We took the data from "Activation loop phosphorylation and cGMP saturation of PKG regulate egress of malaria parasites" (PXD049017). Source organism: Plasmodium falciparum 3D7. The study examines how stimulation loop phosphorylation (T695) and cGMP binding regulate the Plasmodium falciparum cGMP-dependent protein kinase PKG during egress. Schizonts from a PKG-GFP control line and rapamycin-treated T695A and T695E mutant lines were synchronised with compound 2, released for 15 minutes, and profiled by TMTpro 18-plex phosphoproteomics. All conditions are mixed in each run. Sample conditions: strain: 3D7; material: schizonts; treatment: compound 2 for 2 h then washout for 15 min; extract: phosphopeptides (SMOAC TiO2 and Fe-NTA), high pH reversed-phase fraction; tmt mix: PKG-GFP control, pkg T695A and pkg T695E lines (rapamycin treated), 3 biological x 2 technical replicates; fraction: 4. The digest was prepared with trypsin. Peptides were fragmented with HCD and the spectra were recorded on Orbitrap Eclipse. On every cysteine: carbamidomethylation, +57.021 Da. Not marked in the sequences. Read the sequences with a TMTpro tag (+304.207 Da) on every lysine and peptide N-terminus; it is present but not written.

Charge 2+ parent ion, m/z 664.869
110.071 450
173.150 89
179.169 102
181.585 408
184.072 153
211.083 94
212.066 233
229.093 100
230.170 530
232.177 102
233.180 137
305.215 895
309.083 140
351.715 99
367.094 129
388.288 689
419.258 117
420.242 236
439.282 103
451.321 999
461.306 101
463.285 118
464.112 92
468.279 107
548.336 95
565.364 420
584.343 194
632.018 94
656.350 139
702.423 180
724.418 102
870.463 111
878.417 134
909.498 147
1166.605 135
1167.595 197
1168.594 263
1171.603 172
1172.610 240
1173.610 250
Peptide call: DGQGTDK (90%)
Formula: C43[13C]14H95N11[15N]4O20
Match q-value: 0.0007
Species: Plasmodium falciparum
Order not fixed by the main ion series: G2-Q3, G4-D6
Peak annotations: 451.321: y1, 305.215: intact tag, 420.242: b1, 909.498: y6, 656.350: precursor-NH3^2+, 878.417: b6, 724.418: y4, 548.336: y2-H2O